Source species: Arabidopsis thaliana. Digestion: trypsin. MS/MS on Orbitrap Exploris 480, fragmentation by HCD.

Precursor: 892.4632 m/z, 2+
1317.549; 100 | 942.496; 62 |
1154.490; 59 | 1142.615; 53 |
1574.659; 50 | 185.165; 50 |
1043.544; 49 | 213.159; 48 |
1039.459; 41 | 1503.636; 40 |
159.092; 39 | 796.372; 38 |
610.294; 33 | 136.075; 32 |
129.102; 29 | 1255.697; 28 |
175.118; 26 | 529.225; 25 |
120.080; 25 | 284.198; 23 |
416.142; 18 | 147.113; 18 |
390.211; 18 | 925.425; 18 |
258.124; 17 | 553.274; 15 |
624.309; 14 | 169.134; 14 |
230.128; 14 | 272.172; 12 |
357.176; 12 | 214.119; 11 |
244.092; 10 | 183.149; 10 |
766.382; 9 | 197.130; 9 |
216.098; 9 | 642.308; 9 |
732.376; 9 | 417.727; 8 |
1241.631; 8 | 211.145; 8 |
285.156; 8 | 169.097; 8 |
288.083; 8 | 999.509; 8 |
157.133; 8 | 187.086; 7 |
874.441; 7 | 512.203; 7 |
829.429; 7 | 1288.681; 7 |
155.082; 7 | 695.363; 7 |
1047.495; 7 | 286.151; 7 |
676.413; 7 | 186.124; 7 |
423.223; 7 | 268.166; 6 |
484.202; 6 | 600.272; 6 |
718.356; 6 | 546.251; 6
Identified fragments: y1+ +R (175.118), y9++ (423.223), y10+ +P (942.496), y11+ +T (1043.544), y12+ +V (1142.615), y13+ +I (1255.697), b3+ +DGD (288.083), b4+ +Q (416.142), b5+ +L (529.225), b6+ +I (642.308), b5-NH3+ (512.203), int(AGS) (216.098), int(PLG) (268.166), int(DQL) (357.176)
Likeliest peptide: DGDQLIVTPLGAGSEVGR
How sure: confident, 99%
Also possible: none close
Mods: none
Formula: C75H126N22O28
Calculated monoisotopic mass: 1782.9112 Da
Matched intensity: 25%
Observed mass: 1782.912 Da
Residues the ladder does not order: D1-D3, L10-G17